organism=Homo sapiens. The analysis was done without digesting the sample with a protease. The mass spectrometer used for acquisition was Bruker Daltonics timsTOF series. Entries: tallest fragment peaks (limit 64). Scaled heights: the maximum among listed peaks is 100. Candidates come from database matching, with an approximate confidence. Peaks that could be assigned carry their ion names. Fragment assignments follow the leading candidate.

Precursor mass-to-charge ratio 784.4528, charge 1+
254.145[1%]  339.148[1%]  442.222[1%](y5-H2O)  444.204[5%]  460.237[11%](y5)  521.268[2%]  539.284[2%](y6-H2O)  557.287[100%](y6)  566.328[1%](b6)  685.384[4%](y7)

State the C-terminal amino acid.
L/I = leucine or isoleucine.

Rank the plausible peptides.
VKPPGSSL
Probability: 0.98

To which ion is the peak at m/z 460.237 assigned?
m/z 460.237 is labelled y5, which refers to the last 5 residues (PGSSL), charge 1+.

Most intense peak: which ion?
For m/z 557.287, the assignment is y6: the last 6 residues (PPGSSL), charge 1+.

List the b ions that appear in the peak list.
b6.

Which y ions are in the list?
y5, y6 and y7.